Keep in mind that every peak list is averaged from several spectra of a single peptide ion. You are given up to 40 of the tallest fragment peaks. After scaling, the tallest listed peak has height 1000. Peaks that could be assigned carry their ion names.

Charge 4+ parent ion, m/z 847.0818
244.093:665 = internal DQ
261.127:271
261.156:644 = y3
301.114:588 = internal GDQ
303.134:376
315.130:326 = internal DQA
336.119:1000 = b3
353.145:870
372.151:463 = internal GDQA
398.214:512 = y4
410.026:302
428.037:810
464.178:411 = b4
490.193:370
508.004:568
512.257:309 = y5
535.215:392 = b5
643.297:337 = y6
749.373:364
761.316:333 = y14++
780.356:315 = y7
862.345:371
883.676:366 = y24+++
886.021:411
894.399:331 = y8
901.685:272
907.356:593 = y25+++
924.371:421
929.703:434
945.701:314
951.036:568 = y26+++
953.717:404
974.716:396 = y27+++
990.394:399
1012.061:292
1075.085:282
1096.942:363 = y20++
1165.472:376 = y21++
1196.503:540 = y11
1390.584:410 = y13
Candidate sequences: {"YGDQAMAGM(ox)DHSQMMGHMGHGNMNHMNHGGK": "55%", "YGDQAM(ox)AGMDHSQMMGHMGHGNMNHMNHGGK": "25%", "YGDQAMAGMDHSQM(ox)MGHMGHGNMNHMNHGGK": "10%", "YGDQAMAGMDHSQMM(ox)GHMGHGNMNHMNHGGK": "10%"}
Positional isomers that this scan does not fully resolve.
Protein's organism: Escherichia coli

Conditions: Sample origin: Escherichia coli. The fragments were produced by HCD.